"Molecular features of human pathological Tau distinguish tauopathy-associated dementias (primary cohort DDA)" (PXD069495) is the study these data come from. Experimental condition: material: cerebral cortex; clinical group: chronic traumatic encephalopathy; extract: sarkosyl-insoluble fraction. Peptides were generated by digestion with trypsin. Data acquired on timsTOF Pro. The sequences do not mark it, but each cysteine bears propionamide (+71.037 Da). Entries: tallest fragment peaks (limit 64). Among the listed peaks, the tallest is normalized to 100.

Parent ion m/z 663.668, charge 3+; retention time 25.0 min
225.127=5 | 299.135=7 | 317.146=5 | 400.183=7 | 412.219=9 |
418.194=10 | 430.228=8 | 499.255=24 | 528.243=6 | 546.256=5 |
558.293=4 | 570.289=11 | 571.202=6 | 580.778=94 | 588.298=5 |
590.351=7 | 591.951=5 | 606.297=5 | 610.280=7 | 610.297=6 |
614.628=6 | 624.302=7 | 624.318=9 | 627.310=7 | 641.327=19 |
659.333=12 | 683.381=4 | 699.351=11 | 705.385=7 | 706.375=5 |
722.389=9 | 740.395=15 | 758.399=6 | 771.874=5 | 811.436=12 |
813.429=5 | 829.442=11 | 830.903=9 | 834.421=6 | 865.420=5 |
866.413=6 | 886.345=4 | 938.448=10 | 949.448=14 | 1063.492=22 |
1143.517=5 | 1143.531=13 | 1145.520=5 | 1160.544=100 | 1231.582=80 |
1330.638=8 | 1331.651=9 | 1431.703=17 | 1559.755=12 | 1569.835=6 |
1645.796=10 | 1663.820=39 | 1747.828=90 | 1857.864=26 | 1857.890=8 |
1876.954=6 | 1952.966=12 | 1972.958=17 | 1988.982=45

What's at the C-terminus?
The residue is lysine (K).

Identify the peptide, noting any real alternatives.
IQSTQTVAPNDEDSDIKK
Certainty: firm
Alternatives: -

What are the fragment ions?
590.35 y5, 705.39 y6, 834.42 y7, 949.45 y8, 1063.49 y9, 1160.54 y10, 580.78 y10^2, 1231.58 y11, 1330.64 y12, 1431.70 y13, 1559.76 y14, 830.90 y15^2, 1747.83 y16, 938.45 y17^2, 430.23 b4, 558.29 b5, 659.33 b6, 758.40 b7, 829.44 b8, 1143.52 y10-17, 771.87 y14-17^2, 865.42 y16-18^2, 1857.89 y17-18, 225.13 b2-17, 412.22 b4-18, 641.33 b6-18, 740.40 b7-18, 811.44 b8-18, 1988.98 precursor, 299.14 int QST-18, 317.15 int QST, 418.19 int STQT, 571.20 int PNDED, 1331.65 y12+i

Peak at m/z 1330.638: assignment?
The peak at m/z 1330.638 is assigned to y12, which represents the last 12 residues (VAPNDEDSDIKK), charge 1+.

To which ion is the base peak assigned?
Peak m/z 1160.544 -> y10: the last 10 residues (PNDEDSDIKK), charge 1+.